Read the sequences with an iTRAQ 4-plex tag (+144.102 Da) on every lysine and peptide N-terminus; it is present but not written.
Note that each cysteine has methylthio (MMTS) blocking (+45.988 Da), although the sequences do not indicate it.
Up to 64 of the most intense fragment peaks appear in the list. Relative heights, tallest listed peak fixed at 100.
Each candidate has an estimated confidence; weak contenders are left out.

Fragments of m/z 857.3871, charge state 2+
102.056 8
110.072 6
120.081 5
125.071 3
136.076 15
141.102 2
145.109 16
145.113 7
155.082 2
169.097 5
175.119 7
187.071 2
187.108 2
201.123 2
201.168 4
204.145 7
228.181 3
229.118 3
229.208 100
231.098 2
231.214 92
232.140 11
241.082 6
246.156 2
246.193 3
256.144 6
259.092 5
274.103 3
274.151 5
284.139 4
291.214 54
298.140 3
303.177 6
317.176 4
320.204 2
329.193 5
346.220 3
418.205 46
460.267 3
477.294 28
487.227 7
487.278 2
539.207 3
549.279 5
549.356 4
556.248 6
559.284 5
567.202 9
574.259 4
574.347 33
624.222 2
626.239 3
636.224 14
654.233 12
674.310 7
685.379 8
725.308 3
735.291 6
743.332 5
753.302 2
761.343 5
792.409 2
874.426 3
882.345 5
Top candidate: SADCSVEEEPWK, confident, 99%
Modifications: only the fixed ones | Monoisotopic mass: 1712.7629 Da | Error: -1.9 ppm | Matched intensity: 43% | Bond coverage: 10 of 11 | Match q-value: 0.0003 | Protein match: Excitatory amino acid transporter 2 (Slc1a2, P43006) | Organism: Mus musculus | Order taken from the database: none
Annotated peaks: y1 (291.214), y2 (477.294), y3 (574.347), b1 (232.140), b2 (303.177), b3 (418.205), b4 (567.202), b5 (654.233), b6 (753.302), b7 (882.345), y2-NH3 (460.267), y4-H2O (685.379), b5-H2O (636.224), b6-H2O (735.291), a1 (204.145), a4 (539.207), a5 (626.239), a6 (725.308), immonium E (102.056), whole tag (145.109)

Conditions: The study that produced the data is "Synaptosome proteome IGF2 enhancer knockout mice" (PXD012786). The material is from Mus musculus. Sample conditions: strain: 129S1 background; material: striatal synaptosomes; itraq channels: wild type and Igf2 enhancer knockout striatum pools. Proteins were proteolysed with trypsin. Acquisition instrument: Q Exactive.